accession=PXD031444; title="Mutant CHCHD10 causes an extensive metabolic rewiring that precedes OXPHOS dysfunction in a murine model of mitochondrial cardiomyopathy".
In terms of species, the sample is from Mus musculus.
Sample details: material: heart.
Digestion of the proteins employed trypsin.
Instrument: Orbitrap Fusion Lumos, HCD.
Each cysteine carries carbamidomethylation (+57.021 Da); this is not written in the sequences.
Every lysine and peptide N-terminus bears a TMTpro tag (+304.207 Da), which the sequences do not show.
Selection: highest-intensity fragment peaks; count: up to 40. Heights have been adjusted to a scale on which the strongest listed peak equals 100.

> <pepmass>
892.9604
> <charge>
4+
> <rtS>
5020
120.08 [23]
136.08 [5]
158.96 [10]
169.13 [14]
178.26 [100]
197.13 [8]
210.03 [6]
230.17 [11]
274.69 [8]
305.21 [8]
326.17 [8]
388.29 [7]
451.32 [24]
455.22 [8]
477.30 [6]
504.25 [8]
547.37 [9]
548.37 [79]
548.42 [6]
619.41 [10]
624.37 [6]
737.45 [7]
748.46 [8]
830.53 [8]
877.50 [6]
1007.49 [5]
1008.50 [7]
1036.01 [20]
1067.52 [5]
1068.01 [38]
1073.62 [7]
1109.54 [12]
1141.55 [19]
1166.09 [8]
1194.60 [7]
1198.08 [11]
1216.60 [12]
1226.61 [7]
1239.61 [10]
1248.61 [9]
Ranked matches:
1. ATFM[Oxidation]VGSYGPRPEEYEFLTPVEEAPK	strong
PTMs: oxidation on M4
Molecular formula: C151[13C]14H248N32[15N]4O49S
Precursor error: +0.9 ppm
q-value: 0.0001
Protein match: Rho GDP-dissociation inhibitor 2 (Arhgdib, Q61599)
Protein positions: 138-163
Taxon: Mus musculus
Precursor neutral mass: 3567.812 Da
Residues whose order the peaks leave open: A1-T2, M4-E16, P20-V21
Explained peaks: 120.08 (imm F); 136.08 (imm Y); 169.13 (int(PV-28)); 197.13 (int(PV)); 274.69 (y2^2); 305.21 (tag ion); 326.17 (int(PVE)); 451.32 (y1); 455.22 (int(PVEE)); 477.30 (b2); 548.37 (y2); 619.41 (y3); 624.37 (b3); 748.46 (y4); 877.50 (y5); 1068.01 (b16^2); 1073.62 (y7); 1141.55 (b17^2); 1198.08 (b18^2); 1216.60 (b9-18); 1239.61 (b19-18^2); 1248.61 (b19^2)